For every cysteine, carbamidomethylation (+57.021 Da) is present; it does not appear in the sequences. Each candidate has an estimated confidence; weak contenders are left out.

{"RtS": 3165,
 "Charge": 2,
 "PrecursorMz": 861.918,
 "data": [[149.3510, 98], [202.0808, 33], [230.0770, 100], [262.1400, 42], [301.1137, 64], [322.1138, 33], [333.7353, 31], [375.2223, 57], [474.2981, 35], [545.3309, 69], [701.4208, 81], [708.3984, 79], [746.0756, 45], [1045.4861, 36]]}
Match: NDASQQTNYGVAVLDK
ID confidence: 90%
Mods: none | Elemental formula: C72H115N21O28 | Matched intensity: 60% | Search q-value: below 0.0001 | Protein: TRAF3-interacting JNK-activating modulator (TRAF3IP3, Q9Y228) | Position in protein: 177-192 | Organism: Homo sapiens | Residues whose order the peaks leave open: N1-D2, S4-Y9, G10-V11, D15-K16
Annotation: 262.1400 = y_2 | 375.2223 = y_3 | 474.2981 = y_4 | 545.3309 = y_5 | 701.4208 = y_7 | 230.0770 = b_2 | 301.1137 = b_3 | 202.0808 = a_2

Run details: The sample analysed here came from Homo sapiens. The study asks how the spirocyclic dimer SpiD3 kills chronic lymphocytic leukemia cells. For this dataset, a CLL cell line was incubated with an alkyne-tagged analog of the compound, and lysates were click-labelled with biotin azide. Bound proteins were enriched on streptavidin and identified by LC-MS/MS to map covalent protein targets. Sample conditions: strain: OSU-CLL; material: cells; treatment: alkyne-tagged analog 19; time: 2 h; extract: click-chemistry biotin azide streptavidin pull-down, tryptic digest. Proteins were cut into peptides with trypsin. Instrument = Orbitrap Fusion Lumos; fragmentation = HCD.